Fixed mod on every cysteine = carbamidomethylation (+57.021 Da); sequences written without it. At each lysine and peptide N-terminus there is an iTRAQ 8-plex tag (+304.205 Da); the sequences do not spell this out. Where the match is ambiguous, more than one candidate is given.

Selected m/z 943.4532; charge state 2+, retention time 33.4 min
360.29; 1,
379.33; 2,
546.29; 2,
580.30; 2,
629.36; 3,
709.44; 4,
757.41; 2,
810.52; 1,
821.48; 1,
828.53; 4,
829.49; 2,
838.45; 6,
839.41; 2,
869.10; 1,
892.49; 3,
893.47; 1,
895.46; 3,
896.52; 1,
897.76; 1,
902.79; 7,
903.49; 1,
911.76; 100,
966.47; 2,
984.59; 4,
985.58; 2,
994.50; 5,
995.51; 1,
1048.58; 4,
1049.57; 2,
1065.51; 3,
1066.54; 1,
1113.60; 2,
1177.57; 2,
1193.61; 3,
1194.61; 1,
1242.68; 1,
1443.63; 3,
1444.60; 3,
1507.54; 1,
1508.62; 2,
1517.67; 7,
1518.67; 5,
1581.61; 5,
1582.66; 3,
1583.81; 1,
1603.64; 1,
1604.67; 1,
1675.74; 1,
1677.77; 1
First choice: GW(diox)EEGVAQM(ox)SVGQR, probability 0.40
Precursor neutral mass: 1884.892 Da
Marked peaks: 360.29 y3, 546.29 y5, 892.49 y8, 1048.58 y10, 1177.57 y11, 580.30 b2, 709.44 b3, 838.45 b4, 895.46 b5, 994.50 b6, 1065.51 b7, 1193.61 b8, 839.41 b4+i, 893.47 y8+i, 896.52 b5+i, 995.51 b6+i, 1049.57 y10+i, 1066.54 b7+i, 1194.61 b8+i

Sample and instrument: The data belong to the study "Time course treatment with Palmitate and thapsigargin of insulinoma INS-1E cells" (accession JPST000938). Source species: Rattus rattus. Experimental condition: material: INS-1E insulinoma cells; strain: INS-1E. Proteins were cut into peptides with trypsin. The spectra come from LTQ Orbitrap Velos, and fragmentation was by CID. Fragment tolerance: 0.5 m/z.